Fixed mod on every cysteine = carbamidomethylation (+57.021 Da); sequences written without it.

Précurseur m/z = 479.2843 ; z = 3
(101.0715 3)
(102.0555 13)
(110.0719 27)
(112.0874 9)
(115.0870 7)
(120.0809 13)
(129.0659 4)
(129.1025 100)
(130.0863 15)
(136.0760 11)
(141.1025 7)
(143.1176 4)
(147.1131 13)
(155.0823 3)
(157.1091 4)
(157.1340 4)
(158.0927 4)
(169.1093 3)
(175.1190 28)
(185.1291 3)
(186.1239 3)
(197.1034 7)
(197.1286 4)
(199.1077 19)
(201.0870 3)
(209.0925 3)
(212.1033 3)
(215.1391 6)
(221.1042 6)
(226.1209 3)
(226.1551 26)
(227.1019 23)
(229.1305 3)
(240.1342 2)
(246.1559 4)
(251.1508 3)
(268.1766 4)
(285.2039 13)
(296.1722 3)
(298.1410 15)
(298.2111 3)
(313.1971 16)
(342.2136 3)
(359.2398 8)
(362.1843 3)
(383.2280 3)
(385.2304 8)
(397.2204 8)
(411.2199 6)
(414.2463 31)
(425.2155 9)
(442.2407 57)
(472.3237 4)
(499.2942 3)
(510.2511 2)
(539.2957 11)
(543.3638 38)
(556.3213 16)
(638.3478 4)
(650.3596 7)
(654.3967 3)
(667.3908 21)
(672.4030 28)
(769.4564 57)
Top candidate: RGVEPKPEALLAR
Probability: 99%
Modifications: none; Chemical formula: C63H110N20O18; Precursor mass error: +0.3 ppm; Matched intensity: 63%; Cleavages seen: 10 of 12; Organism: Homo sapiens; Measured neutral mass: 1434.831 Da; Order not fixed by the main ion series: R1-V3
Fragment assignments: {"102.0555": "Imm-E", "112.0874": "Imm-R-NH3", "157.1091": "y1-H2O+", "157.1340": "internal AL-CO", "158.0927": "y1-NH3+", "175.1190": "y1+", "185.1291": "internal AL", "197.1034": "b2-NH3+", "199.1077": "internal EP-CO", "201.0870": "internal EA", "209.0925": "internal EP-H2O", "226.1551": "internal PK", "227.1019": "internal EP", "229.1305": "y2-NH3+", "246.1559": "y2+", "285.2039": "a3+", "296.1722": "b3-NH3+", "298.1410": "internal PEA", "298.2111": "internal ALL", "313.1971": "b3+", "342.2136": "y3-NH3+", "359.2398": "y3+", "385.2304": "y7++", "414.2463": "a4+", "425.2155": "b4-NH3+", "442.2407": "b4+", "472.3237": "y4+", "539.2957": "b5+", "543.3638": "y5+", "650.3596": "b6-NH3+", "654.3967": "y6-H2O+", "667.3908": "b6+", "672.4030": "y6+", "769.4564": "y7+"}

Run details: Taxonomy: Homo sapiens. Conditions of this sample: strain: primary human umbilical vein endothelial cells (HUVEC); material: cells; extract: nuclear protein fraction; treatment: untreated control; method: Q Exactive, data-dependent label-free. Proteins were digested with trypsin. Ion dissociation was performed by HCD.